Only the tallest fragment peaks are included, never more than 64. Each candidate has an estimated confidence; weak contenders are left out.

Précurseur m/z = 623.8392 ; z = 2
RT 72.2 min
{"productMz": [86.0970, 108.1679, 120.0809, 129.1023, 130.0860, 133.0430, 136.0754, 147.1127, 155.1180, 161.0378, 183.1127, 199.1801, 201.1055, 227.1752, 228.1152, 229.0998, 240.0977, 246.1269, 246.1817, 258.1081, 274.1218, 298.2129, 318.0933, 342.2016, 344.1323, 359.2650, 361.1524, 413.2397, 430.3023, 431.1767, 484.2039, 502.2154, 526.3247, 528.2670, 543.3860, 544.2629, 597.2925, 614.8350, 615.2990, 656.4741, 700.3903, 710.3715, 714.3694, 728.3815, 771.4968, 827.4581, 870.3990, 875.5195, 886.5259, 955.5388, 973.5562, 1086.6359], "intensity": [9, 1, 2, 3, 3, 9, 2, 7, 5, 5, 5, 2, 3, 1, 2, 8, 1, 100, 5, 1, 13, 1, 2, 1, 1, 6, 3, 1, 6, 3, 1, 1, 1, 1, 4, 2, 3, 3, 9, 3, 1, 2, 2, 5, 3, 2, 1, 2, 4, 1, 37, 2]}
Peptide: C[Carbamidomethyl]ISDDLLALVK, probability 0.99
Modified residues: carbamidomethylation on C1; Formula: C54H95N13O18S; Explained intensity: 77%; Backbone bonds with an ion: 10 of 10; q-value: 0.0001; From protein: Uncharacterized protein (PSYICH_LOCUS3200, A0A9P0CL25); Location: 134-144; Taxon: Psylliodes chrysocephalus; Neutral mass: 1245.664 Da; Stretches of unproven order: none
Annotation: 86.0970 [immonium L/I], 129.1023 [y1-H2O], 130.0860 [y1-NH3], 133.0430 [a1], 147.1127 [y1], 199.1801 [internal-LL-CO], 227.1752 [internal-LL], 246.1269 [a2], 246.1817 [y2], 274.1218 [b2], 298.2129 [internal-LLA], 318.0933 [internal-SDD], 342.2016 [internal-DLL], 359.2650 [y3], 361.1524 [b3], 413.2397 [internal-DLLA], 430.3023 [y4], 431.1767 [internal-ISDD], 543.3860 [y5], 614.8350 [prec-H2O^2], 656.4741 [y6], 771.4968 [y7], 870.3990 [b8-H2O], 886.5259 [y8], 955.5388 [y9-H2O], 973.5562 [y9], 1086.6359 [y10]

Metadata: Species of origin: Psylliodes chrysocephalus. Experimental condition: material: whole body, adult females (pool of 4). Digestion of the proteins employed trypsin. Mass spectrometer Q Exactive, fragmentation HCD.